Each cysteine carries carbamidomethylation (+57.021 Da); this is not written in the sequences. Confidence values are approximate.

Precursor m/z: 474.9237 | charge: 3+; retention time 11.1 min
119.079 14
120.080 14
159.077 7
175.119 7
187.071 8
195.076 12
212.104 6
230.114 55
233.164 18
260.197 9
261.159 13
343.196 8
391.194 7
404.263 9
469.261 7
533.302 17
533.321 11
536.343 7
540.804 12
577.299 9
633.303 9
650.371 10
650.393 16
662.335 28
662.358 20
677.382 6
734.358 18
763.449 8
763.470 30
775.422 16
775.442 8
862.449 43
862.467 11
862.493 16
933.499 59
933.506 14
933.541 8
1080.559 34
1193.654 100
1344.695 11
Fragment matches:
| m/z | ion |
|---|---|
| 175.12 | y1 +R |
| 404.26 | y3 +TK |
| 533.30 | y4 +E |
| 662.36 | y5 +E |
| 775.42 | y6 +L |
| 862.47 | y7 +S |
| 933.50 | y8 +A |
| 1080.56 | y9 +F |
| 1193.65 | y10 +L |
| 230.11 | b2 +TQ |
| 343.20 | b3 +L |
| 212.10 | b2-H2O |
| 159.08 | internal AS |
| 233.16 | internal LF-CO |
| 261.16 | internal LF |
| 120.08 | imm. F |
Plausible peptides:
1. TQLFASLEETKR (almost certain)
Precursor error: -1.5 ppm
Intensity explained: 55%
Bonds covered: 9 of 11
Species: Strongyloides stercoralis
Measured neutral mass: 1421.749 Da
Order not fixed by the main ion series: T1-Q2, T10-K11

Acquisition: The sample under study is from Strongyloides stercoralis. The study characterises the proteome of Strongyloides stercoralis infective third-stage larvae (iL3) cultured from the stool of an infected person. Identified proteins were annotated by GO and InterPro terms and screened for low homology and predicted B-cell epitopes to propose serodiagnostic candidates. There is no comparison between conditions. Conditions of this sample: material: infective third-stage larvae (iL3); time: 3 days agar plate culture; extract: RapiGest SF in TEAB lysate, tryptic digest. The digestion used trypsin. Measurements were performed with TripleTOF 5600 as the instrument.